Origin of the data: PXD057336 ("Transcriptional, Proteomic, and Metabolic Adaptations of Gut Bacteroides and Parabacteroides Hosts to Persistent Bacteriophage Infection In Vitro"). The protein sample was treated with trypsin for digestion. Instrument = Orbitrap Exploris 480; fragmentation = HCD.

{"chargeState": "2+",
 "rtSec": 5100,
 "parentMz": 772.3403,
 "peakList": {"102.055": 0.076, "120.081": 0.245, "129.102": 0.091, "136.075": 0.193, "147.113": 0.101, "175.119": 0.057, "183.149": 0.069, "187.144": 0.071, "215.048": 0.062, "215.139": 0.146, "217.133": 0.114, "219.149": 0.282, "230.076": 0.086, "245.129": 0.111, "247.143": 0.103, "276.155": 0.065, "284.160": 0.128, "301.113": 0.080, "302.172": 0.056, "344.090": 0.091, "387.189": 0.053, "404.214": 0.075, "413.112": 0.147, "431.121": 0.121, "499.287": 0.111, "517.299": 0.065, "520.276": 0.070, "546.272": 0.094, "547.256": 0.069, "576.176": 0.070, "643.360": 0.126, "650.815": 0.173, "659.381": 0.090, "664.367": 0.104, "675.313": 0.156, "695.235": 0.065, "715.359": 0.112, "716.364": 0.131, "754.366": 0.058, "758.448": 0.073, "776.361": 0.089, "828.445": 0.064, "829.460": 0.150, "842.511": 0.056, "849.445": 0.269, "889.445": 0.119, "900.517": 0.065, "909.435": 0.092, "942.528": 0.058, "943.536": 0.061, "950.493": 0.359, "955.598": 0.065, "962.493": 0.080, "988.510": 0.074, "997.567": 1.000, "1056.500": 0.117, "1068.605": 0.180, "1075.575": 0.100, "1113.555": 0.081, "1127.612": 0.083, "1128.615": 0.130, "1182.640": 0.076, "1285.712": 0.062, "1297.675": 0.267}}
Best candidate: C[+39.9949]AESYTGQFLQEK (leaning, 75%)
Observed mass: 1542.666 Da
Fragment ions:
mz,ion
102.055,E immonium
120.081,F immonium
129.102,y1-H2O
136.075,Y immonium
147.113,y1
215.048,b2
276.155,y2
344.090,b3
387.189,y3-NH3
404.214,y3
413.112,b4-H2O
431.121,b4
499.287,y4-H2O
517.299,y4
576.176,b5-H2O
664.367,y5
695.235,b6
849.445,y7
950.493,y8
1113.555,y9